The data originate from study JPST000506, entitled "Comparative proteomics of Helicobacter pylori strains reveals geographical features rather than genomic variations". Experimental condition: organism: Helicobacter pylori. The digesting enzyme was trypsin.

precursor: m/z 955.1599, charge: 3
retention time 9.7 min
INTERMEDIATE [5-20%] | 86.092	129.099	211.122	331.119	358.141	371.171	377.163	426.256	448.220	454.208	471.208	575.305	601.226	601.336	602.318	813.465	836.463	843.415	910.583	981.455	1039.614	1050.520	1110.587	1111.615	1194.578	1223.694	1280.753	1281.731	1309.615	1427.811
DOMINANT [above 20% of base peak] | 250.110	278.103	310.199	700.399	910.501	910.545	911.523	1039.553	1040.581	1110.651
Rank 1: NYVAFKLDELDQFGLAEPIVIQQGR (90%)
PTMs: none; Molecular formula: C131H203N33O39; Monoisotopic mass: 2862.4916 Da; Mass error: -11.8 ppm; Explained intensity: 27%; Cleavages seen: 8 of 24; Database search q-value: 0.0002; Source protein: Sec translocon accessory complex subunit YajC (yajC, O26075)
Peak identities: 601.336 -> y(5)+; 700.399 -> y(6)+; 910.545 -> y(8)+; 1223.694 -> y(11)+; 1280.753 -> y(12)+; 1427.811 -> y(13)+; 448.220 -> b(4)+; 836.463 -> b(7)+